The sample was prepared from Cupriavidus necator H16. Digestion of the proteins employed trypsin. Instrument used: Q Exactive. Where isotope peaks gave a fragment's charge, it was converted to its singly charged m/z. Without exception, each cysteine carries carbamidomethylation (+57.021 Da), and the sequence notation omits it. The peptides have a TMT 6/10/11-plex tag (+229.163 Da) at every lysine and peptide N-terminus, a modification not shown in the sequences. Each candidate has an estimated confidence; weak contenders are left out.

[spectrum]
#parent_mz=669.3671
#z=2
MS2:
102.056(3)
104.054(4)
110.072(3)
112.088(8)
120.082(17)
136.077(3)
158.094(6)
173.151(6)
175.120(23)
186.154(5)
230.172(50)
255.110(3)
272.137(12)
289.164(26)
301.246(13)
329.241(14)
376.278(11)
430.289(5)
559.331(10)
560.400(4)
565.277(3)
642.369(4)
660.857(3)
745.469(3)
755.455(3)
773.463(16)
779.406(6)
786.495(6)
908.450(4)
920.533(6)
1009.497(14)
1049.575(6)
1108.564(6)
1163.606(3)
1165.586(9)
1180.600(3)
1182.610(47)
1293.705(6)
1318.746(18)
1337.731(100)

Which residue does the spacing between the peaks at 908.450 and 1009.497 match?
The gap is 101.047, which matches threonine (T), residue mass 101.048.

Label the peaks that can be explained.
1337.731 → prec
230.172 → whole tag
289.164 → y2
175.120 → y1
120.082 → imm(F)
773.463 → b5
329.241 → b1
1009.497 → y8
301.246 → a1
272.137 → y2-17
559.331 → b3
112.088 → imm(R-17)
920.533 → b6
158.094 → y1-17
1049.575 → b7
779.406 → y6
430.289 → b2
642.369 → b4-18
908.450 → y7
660.857 → prec-17^2
755.455 → b5-18
102.056 → imm(E)
745.469 → a5
565.277 → y4
1163.606 → b8

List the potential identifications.
VTETIFENR (secure)

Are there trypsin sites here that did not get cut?
Missed sites: 0.

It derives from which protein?
UDP-N-acetylglucosamine 1-carboxyvinyltransferase (murA, Q0K685), residues 322 to 330.